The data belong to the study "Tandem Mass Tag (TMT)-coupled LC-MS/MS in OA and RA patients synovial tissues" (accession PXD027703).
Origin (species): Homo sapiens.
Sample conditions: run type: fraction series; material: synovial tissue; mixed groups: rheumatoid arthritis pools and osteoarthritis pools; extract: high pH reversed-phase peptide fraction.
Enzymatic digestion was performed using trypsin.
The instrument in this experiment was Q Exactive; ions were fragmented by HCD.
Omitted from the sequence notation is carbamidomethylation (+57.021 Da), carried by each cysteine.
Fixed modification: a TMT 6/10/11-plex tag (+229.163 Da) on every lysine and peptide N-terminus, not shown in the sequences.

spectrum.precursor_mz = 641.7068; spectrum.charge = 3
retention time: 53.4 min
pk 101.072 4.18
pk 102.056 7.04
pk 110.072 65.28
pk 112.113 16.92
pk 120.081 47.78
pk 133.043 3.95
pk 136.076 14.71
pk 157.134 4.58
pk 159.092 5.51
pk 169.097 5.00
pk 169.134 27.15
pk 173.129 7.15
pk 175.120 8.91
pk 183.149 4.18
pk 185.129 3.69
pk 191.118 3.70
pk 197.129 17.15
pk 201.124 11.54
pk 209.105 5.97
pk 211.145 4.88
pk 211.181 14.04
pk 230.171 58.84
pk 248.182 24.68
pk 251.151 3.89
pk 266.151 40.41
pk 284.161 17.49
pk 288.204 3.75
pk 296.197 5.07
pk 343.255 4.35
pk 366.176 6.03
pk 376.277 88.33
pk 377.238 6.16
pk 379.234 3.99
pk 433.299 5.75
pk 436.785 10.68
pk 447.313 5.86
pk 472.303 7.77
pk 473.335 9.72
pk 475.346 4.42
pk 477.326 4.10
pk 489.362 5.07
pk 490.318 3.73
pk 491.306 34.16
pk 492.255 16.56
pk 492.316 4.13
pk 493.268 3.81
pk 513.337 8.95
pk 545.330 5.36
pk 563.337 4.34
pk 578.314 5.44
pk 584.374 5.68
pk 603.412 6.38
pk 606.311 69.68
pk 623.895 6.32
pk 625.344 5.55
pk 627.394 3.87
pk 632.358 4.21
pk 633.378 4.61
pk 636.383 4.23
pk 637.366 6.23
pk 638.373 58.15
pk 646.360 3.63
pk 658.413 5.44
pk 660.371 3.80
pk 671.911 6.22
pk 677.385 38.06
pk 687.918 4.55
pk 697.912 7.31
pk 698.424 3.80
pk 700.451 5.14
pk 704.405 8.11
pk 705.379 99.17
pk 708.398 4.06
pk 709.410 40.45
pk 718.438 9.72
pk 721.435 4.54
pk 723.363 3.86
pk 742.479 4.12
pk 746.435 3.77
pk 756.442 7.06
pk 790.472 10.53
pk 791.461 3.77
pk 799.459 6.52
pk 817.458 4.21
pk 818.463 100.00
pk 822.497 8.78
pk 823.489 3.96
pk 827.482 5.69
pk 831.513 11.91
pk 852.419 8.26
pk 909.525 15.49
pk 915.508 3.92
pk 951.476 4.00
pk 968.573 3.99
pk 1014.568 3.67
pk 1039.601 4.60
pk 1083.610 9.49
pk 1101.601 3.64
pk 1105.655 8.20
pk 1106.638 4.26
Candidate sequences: {"FDNVLPVSLAFDK": "99%"}
Calculated monoisotopic mass: 1922.0919 Da; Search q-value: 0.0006; Protein's organism: Homo sapiens; Neutral mass: 1922.099 Da
Labelled peaks: 120.081 [immonium F] | 157.134 [int(LA-CO)] | 169.134 [int(PV-CO)] | 173.129 [int(SL-CO)] | 183.149 [int(LP-CO)] | 185.129 [int(LA)] | 197.129 [int(PV)] | 201.124 [int(SL)] | 211.145 [int(LP)] | 230.171 [intact tag] | 266.151 [int(PVS-H2O)] | 284.161 [int(PVS)] | 376.277 [y1] | 377.238 [b1] | 491.306 [y2] | 578.314 [a3] | 606.311 [b3] | 638.373 [y3] | 677.385 [a4] | 705.379 [b4] | 709.410 [y4] | 790.472 [a5] | 818.463 [b5] | 822.497 [y5] | 909.525 [y6] | 915.508 [b6] | 1083.610 [b8-H2O] | 1101.601 [b8] | 1105.655 [y8]